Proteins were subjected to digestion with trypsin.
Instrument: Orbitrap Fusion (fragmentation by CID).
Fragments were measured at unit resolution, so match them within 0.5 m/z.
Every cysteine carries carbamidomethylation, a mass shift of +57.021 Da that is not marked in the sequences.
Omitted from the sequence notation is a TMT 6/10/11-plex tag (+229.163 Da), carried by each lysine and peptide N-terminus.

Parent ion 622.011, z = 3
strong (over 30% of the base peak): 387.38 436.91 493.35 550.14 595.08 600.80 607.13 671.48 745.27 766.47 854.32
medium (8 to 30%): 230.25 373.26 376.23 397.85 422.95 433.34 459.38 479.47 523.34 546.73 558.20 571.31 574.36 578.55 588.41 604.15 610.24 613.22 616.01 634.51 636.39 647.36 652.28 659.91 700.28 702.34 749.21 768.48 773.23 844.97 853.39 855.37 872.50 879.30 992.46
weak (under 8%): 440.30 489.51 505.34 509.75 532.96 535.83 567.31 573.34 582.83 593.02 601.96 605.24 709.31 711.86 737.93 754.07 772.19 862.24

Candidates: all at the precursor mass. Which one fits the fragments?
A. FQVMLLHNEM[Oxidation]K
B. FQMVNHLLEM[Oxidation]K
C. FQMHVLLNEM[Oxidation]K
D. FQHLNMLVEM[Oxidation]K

Best fit: C
b and y ions matched: 10 for A, 10 for B, 19 for C and 7 for D.

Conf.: 0.99
Identified fragments: y1 at 376.23 | b4^2+ at 387.38 | b5^2+ at 436.91 | y5^2+ at 440.30 | b6^2+ at 493.35 | y2 at 523.34 | y7^2+ at 546.73 | b7^2+ at 550.14 | b8^2+ at 607.13 | parent-H2O^3+ at 616.01 | b3 at 636.39 | y3 at 652.28 | b9^2+ at 671.48 | b10^2+ at 745.27 | y4 at 766.47 | b4 at 773.23 | b5 at 872.50 | y5 at 879.30 | y6 at 992.46